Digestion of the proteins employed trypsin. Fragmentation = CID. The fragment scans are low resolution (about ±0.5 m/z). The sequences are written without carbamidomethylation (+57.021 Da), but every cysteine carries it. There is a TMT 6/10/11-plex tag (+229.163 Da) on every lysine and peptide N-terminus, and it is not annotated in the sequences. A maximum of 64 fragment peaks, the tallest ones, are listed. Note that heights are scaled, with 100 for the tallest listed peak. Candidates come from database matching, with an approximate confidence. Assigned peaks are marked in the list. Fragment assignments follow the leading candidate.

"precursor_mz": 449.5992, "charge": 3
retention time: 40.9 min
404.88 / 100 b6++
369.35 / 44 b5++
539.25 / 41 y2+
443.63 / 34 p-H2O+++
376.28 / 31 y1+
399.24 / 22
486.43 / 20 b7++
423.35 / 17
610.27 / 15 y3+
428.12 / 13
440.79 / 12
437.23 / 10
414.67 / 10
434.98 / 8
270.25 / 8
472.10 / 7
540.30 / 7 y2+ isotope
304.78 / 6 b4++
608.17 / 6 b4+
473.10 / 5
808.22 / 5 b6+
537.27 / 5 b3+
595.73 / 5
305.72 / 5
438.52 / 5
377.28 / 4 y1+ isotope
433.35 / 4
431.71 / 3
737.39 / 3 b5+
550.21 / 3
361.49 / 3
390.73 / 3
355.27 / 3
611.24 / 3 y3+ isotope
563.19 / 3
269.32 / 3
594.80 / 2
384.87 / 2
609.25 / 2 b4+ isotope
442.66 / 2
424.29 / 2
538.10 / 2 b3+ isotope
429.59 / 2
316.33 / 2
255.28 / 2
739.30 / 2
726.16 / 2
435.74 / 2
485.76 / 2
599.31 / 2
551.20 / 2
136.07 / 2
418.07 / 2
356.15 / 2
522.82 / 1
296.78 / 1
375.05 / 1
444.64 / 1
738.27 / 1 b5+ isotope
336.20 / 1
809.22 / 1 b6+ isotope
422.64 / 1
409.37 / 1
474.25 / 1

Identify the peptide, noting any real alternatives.
- HGLAEAYK	secure

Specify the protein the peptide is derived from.
Semaphorin-6D (Sema6d, Q76KF0), residues 373 to 380.

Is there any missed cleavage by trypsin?
Zero missed sites.